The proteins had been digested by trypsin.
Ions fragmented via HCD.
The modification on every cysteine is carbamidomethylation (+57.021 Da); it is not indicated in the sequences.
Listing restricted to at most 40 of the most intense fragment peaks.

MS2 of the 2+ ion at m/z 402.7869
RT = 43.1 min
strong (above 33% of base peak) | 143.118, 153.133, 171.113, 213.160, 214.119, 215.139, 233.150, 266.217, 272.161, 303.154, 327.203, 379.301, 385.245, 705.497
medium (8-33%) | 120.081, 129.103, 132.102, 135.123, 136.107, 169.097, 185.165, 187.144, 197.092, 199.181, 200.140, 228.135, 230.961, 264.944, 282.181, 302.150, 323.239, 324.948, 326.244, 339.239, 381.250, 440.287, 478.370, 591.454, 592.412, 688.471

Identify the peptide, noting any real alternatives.
- VNLVIIK[Label:13C(6)], very strong, 99%

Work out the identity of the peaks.
153.133 (y1), 266.217 (y2), 379.301 (y3), 478.370 (y4), 591.454 (y5), 705.497 (y6), 214.119 (b2), 327.203 (b3), 135.123 (y1-H2O), 136.107 (y1-NH3), 688.471 (y6-NH3), 197.092 (b2-NH3), 326.244 (internal-LVI), 440.287 (internal-NLVI)

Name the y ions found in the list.
y1, y2, y3, y4, y5 and y6.

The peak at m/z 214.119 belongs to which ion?
You are looking at b2 at m/z 214.119, which corresponds to the first 2 residues (VN), charge 1+.

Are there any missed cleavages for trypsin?
None.

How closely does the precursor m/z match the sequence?
The error is +2.0 ppm, given a calculated m/z of 402.7861.